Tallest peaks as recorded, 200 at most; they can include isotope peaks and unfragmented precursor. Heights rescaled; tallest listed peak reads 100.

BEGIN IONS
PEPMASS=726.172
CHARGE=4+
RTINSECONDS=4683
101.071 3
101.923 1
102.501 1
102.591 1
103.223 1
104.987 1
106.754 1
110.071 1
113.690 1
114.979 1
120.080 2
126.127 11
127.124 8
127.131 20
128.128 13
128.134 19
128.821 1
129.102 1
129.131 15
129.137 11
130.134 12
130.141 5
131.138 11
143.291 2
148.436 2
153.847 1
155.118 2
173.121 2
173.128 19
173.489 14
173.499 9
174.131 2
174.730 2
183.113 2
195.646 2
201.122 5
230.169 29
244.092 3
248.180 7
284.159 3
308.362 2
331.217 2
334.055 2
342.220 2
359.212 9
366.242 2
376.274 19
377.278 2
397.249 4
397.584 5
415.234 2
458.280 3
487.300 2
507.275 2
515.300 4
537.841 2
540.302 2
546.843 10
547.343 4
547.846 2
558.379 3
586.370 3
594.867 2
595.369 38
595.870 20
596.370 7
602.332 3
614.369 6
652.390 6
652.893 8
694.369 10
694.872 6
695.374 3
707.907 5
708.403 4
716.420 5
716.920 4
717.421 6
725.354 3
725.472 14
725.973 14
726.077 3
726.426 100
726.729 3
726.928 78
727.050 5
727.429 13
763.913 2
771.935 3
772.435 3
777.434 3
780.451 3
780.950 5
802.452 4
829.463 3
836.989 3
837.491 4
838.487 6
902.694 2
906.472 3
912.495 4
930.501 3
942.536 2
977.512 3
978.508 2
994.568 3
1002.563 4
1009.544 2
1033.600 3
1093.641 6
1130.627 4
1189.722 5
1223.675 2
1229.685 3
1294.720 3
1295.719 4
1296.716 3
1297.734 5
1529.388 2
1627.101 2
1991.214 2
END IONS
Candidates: {"TVTVK[TMT6plex]EDQVLQQNPPK[TMT6plex]FDK[TMT6plex]": "almost certain, 99%"}
Modified residues: a TMT 6/10/11-plex tag on K5, a TMT 6/10/11-plex tag on K16 and a TMT 6/10/11-plex tag on K19
Molecular formula: C122[13C]12H220N29[15N]3O38
Calculated monoisotopic mass: 2900.6580 Da
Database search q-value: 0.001
Peaks accounted for:
* 595.369 = y6++
* 230.169 = cleaved tag
* 595.870 = y6++ isotope
* 127.131 = reporter ion
* 376.274 = y1
* 128.134 = reporter ion
* 173.128 = a2
* 129.131 = reporter ion
* 128.128 = reporter ion
* 130.134 = reporter ion
* 131.138 = reporter ion
* 129.137 = reporter ion
* 126.127 = reporter ion
* 546.843 = y5++
* 127.124 = reporter ion
* 652.893 = y7++ isotope
* 596.370 = y6++ 2nd isotope
* 652.390 = y7++
* 717.421 = y8++ 2nd isotope
* 130.141 = reporter ion
* 397.584 = y6+++ isotope
* 707.907 = y8-NH3++
* 716.420 = y8++
* 201.122 = b2
* 1189.722 = y6
* 780.950 = y9++ isotope
* 1002.563 = b7
* 397.249 = y6+++
* 716.920 = y8++ isotope
* 1130.627 = b8
* 837.491 = y10++ isotope
* 547.343 = y5++ isotope
* 708.403 = y8-NH3++ isotope
* 780.451 = y9++
* 771.935 = y9-NH3++
* 586.370 = internal-VK[TMT6plex]E
* 602.332 = internal-K[TMT6plex]ED
* 772.435 = y9-NH3++ isotope
* 284.159 = b3-H2O
* 101.071 = Q immonium
* 836.989 = y10++
* 558.379 = internal-TVK[TMT6plex]
* 1229.685 = b9
* 537.841 = y5-H2O++
* 547.846 = y5++ 2nd isotope
* 183.113 = b2-H2O
* 377.278 = y1 isotope
* 120.080 = F immonium
* 174.131 = a2 isotope

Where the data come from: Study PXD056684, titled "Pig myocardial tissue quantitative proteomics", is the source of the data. The analysed material came from Sus scrofa domesticus. Conditions of this sample: strain: Large White; material: myocardial tissue. Digestion: trypsin. Fragmentation: HCD; instrument: Orbitrap Fusion.